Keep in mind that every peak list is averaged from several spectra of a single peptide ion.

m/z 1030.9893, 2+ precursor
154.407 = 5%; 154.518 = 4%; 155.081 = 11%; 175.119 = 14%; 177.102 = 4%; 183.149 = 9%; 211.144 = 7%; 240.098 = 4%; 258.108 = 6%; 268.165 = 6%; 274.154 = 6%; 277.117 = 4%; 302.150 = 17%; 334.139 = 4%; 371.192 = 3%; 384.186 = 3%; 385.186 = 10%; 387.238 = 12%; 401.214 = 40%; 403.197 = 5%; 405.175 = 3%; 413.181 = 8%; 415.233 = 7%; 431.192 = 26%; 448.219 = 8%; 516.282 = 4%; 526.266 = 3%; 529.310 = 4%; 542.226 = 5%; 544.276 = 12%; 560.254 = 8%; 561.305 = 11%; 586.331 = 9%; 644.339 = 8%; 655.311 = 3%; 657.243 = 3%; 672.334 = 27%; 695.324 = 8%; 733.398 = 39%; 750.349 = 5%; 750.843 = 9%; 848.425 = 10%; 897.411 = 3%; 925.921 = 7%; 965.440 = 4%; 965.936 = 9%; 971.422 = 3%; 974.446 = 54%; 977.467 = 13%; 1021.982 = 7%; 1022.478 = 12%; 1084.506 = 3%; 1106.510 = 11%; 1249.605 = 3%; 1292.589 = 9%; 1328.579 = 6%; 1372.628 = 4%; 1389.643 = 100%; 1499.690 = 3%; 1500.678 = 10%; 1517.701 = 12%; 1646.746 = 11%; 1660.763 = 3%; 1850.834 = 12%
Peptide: IPGFEQPWEEDFGKPER, probability 99%
PTMs: none
Molecular formula: C95H133N23O29
Monoisotopic mass: 2059.9640 Da
Intensity explained: 91%
Source protein: Phosphoribosylformylglycinamidine synthase (purL, P15254)
Order not fixed by the main ion series: P15-E16
Peaks accounted for:
154.407 = 5% n/a; 154.518 = 4% n/a; 155.081 = 11% internal PG; 175.119 = 14% y_1; 177.102 = 4% n/a; 183.149 = 9% a_2; 211.144 = 7% b_2; 240.098 = 4% internal EQ-H2O; 258.108 = 6% internal EQ; 268.165 = 6% b_3; 274.154 = 6% n/a; 277.117 = 4% internal FE; 302.150 = 17% internal PGF; 334.139 = 4% internal GFE; 371.192 = 3% n/a; 384.186 = 3% y_3-NH3; 385.186 = 10% n/a; 387.238 = 12% a_4; 401.214 = 40% y_3; 403.197 = 5% n/a; 405.175 = 3% internal FEQ; 413.181 = 8% internal PWE; 415.233 = 7% b_4; 431.192 = 26% internal PGFE; 448.219 = 8% internal DFGK; 516.282 = 4% a_5; 526.266 = 3% b_5-H2O; 529.310 = 4% y_4; 542.226 = 5% internal PWEE; 544.276 = 12% b_5; 560.254 = 8% n/a; 561.305 = 11% n/a; 586.331 = 9% y_5; 644.339 = 8% a_6; 655.311 = 3% b_6-NH3; 657.243 = 3% internal PWEED; 672.334 = 27% b_6; 695.324 = 8% y_11^2; 733.398 = 39% y_6; 750.349 = 5% y_12-H2O^2; 750.843 = 9% y_12-NH3^2; 848.425 = 10% y_7; 897.411 = 3% y_14^2; 925.921 = 7% y_15^2; 965.440 = 4% y_16-H2O^2; 965.936 = 9% y_16-NH3^2; 971.422 = 3% n/a; 974.446 = 54% y_16^2; 977.467 = 13% y_8; 1021.982 = 7% p-H2O^2; 1022.478 = 12% p-NH3^2; 1084.506 = 3% b_9; 1106.510 = 11% y_9; 1249.605 = 3% n/a; 1292.589 = 9% y_10; 1328.579 = 6% b_11; 1372.628 = 4% y_11-NH3; 1389.643 = 100% y_11; 1499.690 = 3% y_12-H2O; 1500.678 = 10% y_12-NH3; 1517.701 = 12% y_12; 1646.746 = 11% y_13; 1660.763 = 3% b_14; 1850.834 = 12% y_15

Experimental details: The material is from Escherichia coli. Fragmentation | HCD.